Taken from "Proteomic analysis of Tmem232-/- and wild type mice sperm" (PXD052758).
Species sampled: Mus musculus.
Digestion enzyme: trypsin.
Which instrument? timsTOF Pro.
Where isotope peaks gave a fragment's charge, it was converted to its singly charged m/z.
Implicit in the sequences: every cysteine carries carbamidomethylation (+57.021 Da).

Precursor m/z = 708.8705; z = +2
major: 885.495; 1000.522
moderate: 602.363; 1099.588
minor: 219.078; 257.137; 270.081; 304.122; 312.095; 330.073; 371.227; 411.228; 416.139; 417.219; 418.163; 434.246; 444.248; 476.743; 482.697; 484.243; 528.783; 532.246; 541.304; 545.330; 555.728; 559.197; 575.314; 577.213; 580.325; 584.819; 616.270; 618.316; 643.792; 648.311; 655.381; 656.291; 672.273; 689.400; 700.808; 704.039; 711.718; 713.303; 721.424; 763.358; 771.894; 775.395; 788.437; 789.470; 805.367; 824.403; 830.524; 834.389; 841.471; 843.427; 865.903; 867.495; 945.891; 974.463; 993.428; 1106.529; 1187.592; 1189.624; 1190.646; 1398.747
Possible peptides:
* SMVVDPWGTVVAR [confident, 99%]
Molecular formula: C63H101N17O18S
Calculated mass: 1415.7231 Da
Share of listed intensity explained: 51%
Bond coverage: 7 of 12
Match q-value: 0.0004
Source protein: Deaminated glutathione amidase (Nit1, Q8VDK1)
Precursor neutral mass: 1415.726 Da
Specificity: one end was not made by the enzyme
Fragment assignments: 219.078: b(2); 371.227: int TVVA; 417.219: b(4); 434.246: y(8)-18^2; 532.246: b(5); 541.304: y(10)-18^2; 545.330: y(5); 602.363: y(6); 788.437: y(7); 867.495: y(8)-18; 885.495: y(8); 1000.522: y(9); 1099.588: y(10)